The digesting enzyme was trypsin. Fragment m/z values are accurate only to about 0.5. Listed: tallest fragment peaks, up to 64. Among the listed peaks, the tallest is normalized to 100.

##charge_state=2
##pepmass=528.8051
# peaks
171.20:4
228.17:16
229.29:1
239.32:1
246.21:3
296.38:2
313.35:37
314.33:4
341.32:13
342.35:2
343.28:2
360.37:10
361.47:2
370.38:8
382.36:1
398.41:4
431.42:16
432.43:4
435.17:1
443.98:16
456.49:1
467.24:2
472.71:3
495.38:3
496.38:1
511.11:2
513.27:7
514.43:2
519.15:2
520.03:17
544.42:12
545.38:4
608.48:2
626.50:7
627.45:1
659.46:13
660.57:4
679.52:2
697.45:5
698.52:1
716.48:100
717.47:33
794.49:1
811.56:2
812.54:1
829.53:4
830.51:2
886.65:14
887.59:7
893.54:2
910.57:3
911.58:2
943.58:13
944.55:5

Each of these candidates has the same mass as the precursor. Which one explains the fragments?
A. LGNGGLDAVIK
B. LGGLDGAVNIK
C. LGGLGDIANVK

C. Matching b and y ions: 10 for A, 13 for B and 20 for C.

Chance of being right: 0.99
Peak assignments:
246.21: y2
360.37: y3
431.42: y4
544.42: y5
659.46: y6
716.48: y7
829.53: y8
886.65: y9
443.98: y9²⁺
943.58: y10
171.20: b2
228.17: b3
341.32: b4
398.41: b5
513.27: b6
626.50: b7
697.45: b8
910.57: b10
495.38: b6-H2O
313.35: a4
370.38: a5
520.03: precursor-H2O²⁺
361.47: y3 13C
432.43: y4 13C
496.38: b6-H2O 13C
514.43: b6 13C
545.38: y5 13C
627.45: b7 13C
660.57: y6 13C
717.47: y7 13C
830.51: y8 13C
887.59: y9 13C
911.58: b10 13C
944.55: y10 13C